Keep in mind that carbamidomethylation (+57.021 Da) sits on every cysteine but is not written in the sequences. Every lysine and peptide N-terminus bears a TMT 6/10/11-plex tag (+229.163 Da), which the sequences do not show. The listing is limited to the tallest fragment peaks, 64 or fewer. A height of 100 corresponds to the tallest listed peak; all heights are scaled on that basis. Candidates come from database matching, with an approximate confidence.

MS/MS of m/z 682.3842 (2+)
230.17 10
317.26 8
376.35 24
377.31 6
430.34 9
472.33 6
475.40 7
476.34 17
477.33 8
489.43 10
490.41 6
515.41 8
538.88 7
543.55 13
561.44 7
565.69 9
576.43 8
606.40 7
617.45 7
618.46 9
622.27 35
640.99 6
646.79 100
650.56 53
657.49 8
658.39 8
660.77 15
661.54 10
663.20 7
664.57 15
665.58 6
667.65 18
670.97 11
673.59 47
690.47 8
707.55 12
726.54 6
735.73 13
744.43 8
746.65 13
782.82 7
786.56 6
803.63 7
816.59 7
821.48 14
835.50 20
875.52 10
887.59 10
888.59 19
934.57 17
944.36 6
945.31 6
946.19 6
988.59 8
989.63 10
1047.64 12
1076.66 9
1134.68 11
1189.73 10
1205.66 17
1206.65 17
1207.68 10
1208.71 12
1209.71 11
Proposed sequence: SILNSMNSLR
Assignment confidence: near certain, 99%
Molecular formula: C54[13C]4H103N16[15N]O18S
Monoisotopic mass: 1362.7492 Da
Precursor mass error: +3.4 ppm
Share of listed intensity explained: 27%
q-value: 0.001
From protein: Kelch-like protein 12 (KLHL12, Q53G59)
Residues: 18-27
Taxon: Homo sapiens
Neutral mass: 1362.754 Da
Labelled peaks: 317.26 is b1 | 430.34 is b2 | 472.33 is y4-NH3 | 489.43 is y4 | 515.41 is a3 | 543.55 is b3 | 657.49 is b4 | 673.59 is parent-H2O++ | 690.47 is y6-NH3 | 707.55 is y6 | 726.54 is b5-H2O | 744.43 is b5 | 821.48 is y7 | 875.52 is b6 | 934.57 is y8 | 989.63 is b7 | 1047.64 is y9 | 1076.66 is b8 | 1189.73 is b9

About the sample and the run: Source species: Homo sapiens. Sample conditions: run type: fraction series; strain: Jurkat; material: cells; health: T-cell acute lymphoblastic leukemia cell line; time: 4 hours; tmt channels: vehicle (DMSO) x3, ALV1 1 µM, ALV2 1 µM; fraction: 11. Proteolysis was carried out with trypsin. The spectra come from Orbitrap Fusion Lumos, and fragmentation was by CID. Fragment tolerance: 0.5 m/z.